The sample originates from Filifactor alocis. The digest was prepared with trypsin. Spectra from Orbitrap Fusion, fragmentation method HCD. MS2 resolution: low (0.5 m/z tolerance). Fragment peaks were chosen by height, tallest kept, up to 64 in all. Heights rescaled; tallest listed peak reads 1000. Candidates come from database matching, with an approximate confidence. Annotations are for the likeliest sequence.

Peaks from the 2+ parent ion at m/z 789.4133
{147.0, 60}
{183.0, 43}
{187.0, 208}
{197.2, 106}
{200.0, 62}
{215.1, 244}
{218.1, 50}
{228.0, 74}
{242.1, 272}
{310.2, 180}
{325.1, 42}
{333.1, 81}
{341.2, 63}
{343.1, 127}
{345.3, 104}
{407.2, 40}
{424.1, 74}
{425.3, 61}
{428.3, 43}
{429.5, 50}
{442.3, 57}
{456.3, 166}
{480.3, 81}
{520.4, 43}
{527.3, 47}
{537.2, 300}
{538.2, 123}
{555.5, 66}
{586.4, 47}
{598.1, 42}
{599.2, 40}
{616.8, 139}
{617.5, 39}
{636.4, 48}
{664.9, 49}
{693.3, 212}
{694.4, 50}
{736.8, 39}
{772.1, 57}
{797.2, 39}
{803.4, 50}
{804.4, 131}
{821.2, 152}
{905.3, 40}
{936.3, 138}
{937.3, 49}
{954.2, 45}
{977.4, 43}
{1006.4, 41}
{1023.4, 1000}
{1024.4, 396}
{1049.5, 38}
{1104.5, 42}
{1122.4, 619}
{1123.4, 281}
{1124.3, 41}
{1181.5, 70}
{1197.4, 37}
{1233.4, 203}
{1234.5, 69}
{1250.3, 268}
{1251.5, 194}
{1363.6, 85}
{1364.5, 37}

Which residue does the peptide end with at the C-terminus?
Lysine (K)

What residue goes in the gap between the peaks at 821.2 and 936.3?
Between the peaks lies a gap of 115.1, matching aspartate (D), for which the residue mass is 115.0.

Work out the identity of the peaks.
147.0	y1
187.0	a2
197.2	b2-18
200.0	y2-18
215.1	b2
218.1	y2
310.2	b3-18
333.1	y3
428.3	a4
456.3	b4
480.3	y4
527.3	a5
537.2	y5 or b5-18
616.8	y12-18^2
636.4	y6
693.3	y7
694.4	y7 isotope
803.4	y8-18
804.4	y8-17
821.2	y8
936.3	y9
937.3	y9 isotope
1006.4	y10-17
1023.4	y10
1024.4	y10 isotope
1104.5	y11-18
1122.4	y11
1123.4	y11 isotope
1233.4	y12-17
1234.5	y12-17 isotope
1250.3	y12
1251.5	y12 isotope
1363.6	y13
1364.5	y13 isotope

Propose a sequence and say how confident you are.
{"LTIQVSDQGVGFDAK": "99%"}

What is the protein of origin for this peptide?
Anti-sigma B factor (HMPREF0389_01179, D6GSU2), residues 78 to 92.

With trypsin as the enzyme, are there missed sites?
Missed cleavages: none.